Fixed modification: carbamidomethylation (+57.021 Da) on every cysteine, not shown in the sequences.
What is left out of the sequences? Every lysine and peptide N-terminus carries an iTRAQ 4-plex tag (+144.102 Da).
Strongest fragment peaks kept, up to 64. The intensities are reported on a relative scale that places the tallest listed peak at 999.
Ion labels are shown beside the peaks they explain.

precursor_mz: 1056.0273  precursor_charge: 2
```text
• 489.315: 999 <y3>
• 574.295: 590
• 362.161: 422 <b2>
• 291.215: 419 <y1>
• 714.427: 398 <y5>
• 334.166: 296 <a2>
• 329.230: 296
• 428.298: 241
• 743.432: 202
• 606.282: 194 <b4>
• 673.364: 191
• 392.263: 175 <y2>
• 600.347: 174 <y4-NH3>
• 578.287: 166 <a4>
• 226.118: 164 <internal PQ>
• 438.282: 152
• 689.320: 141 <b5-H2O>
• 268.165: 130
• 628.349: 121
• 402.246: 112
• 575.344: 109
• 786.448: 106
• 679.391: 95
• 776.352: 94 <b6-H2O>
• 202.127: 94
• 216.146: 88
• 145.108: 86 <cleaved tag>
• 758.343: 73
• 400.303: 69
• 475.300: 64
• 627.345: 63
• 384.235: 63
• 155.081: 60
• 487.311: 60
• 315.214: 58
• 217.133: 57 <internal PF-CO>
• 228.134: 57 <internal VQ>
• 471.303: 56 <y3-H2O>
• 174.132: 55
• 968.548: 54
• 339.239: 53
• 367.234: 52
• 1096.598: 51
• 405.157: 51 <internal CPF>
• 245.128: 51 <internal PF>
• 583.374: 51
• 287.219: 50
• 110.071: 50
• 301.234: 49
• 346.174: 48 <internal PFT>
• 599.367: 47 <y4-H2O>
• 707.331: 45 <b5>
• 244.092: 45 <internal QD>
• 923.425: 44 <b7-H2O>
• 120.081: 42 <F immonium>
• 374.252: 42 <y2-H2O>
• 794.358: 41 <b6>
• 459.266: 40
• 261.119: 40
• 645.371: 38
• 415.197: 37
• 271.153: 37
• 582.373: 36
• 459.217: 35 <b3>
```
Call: GCPFTSFNVQDPQPTK
Probability correct: 0.99
Other candidates: none
Elemental formula: C88[13C]6H143N23[15N]2O28S | Theoretical neutral mass: 2110.0397 Da | Precursor mass error: +0.2 ppm | Matched intensity: 54% | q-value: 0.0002 | Organism: Mus musculus

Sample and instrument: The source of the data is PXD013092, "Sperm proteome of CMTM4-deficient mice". This sample is of Mus musculus origin. The proteins were cleaved with trypsin. MS used: Q Exactive.